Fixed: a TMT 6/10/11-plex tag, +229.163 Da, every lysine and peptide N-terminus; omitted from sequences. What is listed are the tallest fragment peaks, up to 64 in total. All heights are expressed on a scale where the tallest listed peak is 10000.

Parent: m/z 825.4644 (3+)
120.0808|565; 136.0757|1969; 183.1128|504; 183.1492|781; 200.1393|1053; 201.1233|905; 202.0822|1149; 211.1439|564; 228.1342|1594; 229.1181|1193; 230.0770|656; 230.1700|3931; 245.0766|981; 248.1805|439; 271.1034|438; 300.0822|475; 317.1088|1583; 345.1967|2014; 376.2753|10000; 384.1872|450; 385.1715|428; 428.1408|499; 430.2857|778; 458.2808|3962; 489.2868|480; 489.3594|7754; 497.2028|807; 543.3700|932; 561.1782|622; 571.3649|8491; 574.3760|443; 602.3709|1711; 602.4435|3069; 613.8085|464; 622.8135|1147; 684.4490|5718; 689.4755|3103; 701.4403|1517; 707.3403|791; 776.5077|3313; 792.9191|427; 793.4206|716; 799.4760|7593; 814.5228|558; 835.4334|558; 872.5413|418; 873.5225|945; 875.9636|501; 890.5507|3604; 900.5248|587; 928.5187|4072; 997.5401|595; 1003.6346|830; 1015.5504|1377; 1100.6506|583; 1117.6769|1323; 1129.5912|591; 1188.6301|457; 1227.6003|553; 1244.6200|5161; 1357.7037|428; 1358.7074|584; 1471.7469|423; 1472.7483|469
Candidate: DLILDESNDINLNSSLIK (99%)
Calculated mass: 2473.3681 Da | Backbone bonds with an ion: 17 of 17 | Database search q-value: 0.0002 | Organism: Drosophila melanogaster
Fragment ions:
m/z 376.28: y1
m/z 489.36: y2
m/z 602.44: y3
m/z 689.48: y4
m/z 776.51: y5
m/z 890.55: y6
m/z 1003.63: y7
m/z 1117.68: y8
m/z 345.20: b1
m/z 458.28: b2
m/z 571.36: b3
m/z 684.45: b4
m/z 799.48: b5
m/z 928.52: b6
m/z 1015.55: b7
m/z 1129.59: b8
m/z 1244.62: b9
m/z 1357.70: b10
m/z 1471.75: b11
m/z 872.54: y6-H2O
m/z 873.52: y6-NH3
m/z 1100.65: y8-NH3
m/z 997.54: b7-H2O
m/z 1227.60: b9-NH3
m/z 430.29: a2
m/z 543.37: a3
m/z 900.52: a6
m/z 183.11: SL-H2O internal
m/z 200.14: IN-CO internal
m/z 201.12: SL internal
m/z 202.08: SN internal
m/z 228.13: IN internal
m/z 229.12: LD internal
m/z 230.08: ND internal
m/z 245.08: DE internal
m/z 317.11: SND internal
m/z 230.17: tag ion
m/z 1358.71: b10 iso1
m/z 1472.75: b11 iso1

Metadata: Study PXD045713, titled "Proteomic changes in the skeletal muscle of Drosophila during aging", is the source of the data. The sample analysed here came from Drosophila melanogaster. Recorded for this sample: run type: fraction series; strain: w1118; material: thorax (skeletal muscle), male; mixed conditions: age 1 week and 8 weeks; fraction: 14. Protease: trypsin. Tandem mass spectra were obtained on Orbitrap Fusion by means of HCD fragmentation.